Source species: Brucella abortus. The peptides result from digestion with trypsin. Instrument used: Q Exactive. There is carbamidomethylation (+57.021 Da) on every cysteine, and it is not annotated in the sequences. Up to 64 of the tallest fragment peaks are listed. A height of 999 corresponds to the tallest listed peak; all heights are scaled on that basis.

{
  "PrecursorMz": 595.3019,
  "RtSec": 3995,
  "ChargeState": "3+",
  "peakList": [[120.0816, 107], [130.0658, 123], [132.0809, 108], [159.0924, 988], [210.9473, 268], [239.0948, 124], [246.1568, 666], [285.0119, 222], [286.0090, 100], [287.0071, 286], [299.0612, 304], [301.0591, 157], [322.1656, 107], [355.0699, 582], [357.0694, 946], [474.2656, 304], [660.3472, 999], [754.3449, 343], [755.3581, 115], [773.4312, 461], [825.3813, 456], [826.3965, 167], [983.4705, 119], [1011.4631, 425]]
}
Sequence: DNRPVGDAWIWLDAR (90%)
Modifications: none | Error: +2.1 ppm | Explained intensity: 57% | Protein: Erythritol kinase (eryA, Q2YIQ1) | Protein positions: 97-111
Peak assignments: 660.35: y5+, 159.09: W immonium, 246.16: y2+, 773.43: y6+, 825.38: b8+, 1011.46: b9+, 754.34: b7+, 474.27: y4+, 983.47: a9+, 322.17: y5-NH3++